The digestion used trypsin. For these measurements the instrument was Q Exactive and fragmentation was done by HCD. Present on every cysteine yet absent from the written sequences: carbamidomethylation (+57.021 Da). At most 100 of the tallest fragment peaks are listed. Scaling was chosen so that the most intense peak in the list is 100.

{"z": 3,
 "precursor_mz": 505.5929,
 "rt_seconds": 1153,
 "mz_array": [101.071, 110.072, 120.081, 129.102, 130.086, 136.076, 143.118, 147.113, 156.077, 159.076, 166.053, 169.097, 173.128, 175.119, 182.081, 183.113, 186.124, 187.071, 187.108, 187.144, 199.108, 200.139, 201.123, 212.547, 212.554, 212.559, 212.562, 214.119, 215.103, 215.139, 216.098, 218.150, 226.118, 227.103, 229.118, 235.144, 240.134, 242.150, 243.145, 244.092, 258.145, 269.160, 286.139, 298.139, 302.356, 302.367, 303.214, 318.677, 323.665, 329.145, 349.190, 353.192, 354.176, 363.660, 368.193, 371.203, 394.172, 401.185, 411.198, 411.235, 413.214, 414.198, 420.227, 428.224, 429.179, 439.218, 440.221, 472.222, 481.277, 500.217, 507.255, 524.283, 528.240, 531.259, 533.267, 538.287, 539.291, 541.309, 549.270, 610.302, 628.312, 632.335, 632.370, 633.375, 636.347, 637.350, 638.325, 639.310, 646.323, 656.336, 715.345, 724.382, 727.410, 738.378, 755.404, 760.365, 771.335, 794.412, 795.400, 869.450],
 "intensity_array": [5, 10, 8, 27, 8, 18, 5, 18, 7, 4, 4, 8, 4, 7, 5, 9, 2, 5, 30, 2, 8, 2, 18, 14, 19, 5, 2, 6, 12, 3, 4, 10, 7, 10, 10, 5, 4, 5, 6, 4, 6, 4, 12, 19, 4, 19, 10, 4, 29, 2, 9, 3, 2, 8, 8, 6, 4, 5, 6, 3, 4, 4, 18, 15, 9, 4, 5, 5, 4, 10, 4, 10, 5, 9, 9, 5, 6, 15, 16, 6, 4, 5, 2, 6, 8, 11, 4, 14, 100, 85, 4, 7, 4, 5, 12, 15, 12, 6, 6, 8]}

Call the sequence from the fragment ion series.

The precursor m/z of 505.5929 at charge 3+ translates to a neutral mass of 1513.757 Da.

For the y series, read from the C-terminus and start from water plus a proton (19.018):
y1 147.113: +128.095 = K
y2 218.150: +71.037 = A
y3 349.190: +131.040 = M
y4 420.227: +71.037 = A
y5 549.270: +129.043 = E
y6 646.323: +97.053 = P
y7 760.365: +114.042 = N
Final y -> MH+: 754.40 = a gap that this step does not resolve

b series from the N-terminal end, starting value H+ (1.007):
b2 243.145: +242.138 = a gap (could be E + L/I, or K + N, in either order)
b3 371.203: +128.058 = Q
b4 428.224: +57.021 = G
b5 541.309: +113.085 = L/I
b6 656.336: +115.027 = D
b7 755.404: +99.068 = V
b8 869.450: +114.046 = N

Sequence with mass gaps: [242.138 Da]QGLDVNPEAMAK. Mass does not tell L from I, so L stands for either.

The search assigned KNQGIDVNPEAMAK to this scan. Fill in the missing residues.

Gap 242.138 -> KN (242.138)
Peptide mass: 1513.756 Da (calculated).

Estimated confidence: confident
Peak labels: [(646.323, "y(6)"), (656.336, "b(6)"), (187.108, "int. DV-CO"), (323.665, "y(6)++"), (129.102, "y(1)-H2O"), (298.139, "int. PEA"), (147.113, "y(1)"), (201.123, "y(2)-NH3"), (420.227, "y(4)"), (549.270, "y(5)"), (541.309, "b(5)"), (760.365, "y(7)"), (428.224, "b(4)"), (639.310, "b(6)-NH3"), (215.103, "int. DV"), (286.139, "int. GID"), (755.404, "b(7)"), (500.217, "int. PEAMA"), (218.150, "y(2)"), (524.283, "b(5)-NH3"), (227.103, "int. PE"), (229.118, "int. ID"), (349.190, "y(3)"), (531.259, "y(5)-H2O"), (429.179, "int. PEAM"), (199.108, "int. PE-CO"), (869.450, "b(8)"), (130.086, "y(1)-NH3"), (226.118, "b(2)-NH3"), (214.119, "int. VN"), (371.203, "b(3)"), (243.145, "b(2)"), (411.198, "b(4)-NH3"), (101.071, "Imm-Q"), (738.378, "b(7)-NH3"), (628.312, "y(6)-H2O"), (727.410, "a(7)"), (638.325, "b(6)-H2O"), (413.214, "int. NQGI"), (414.198, "int. QGID"), (353.192, "b(3)-H2O"), (186.124, "int. VN-CO"), (200.139, "y(2)-H2O"), (354.176, "b(3)-NH3"), (329.145, "int. DVN")]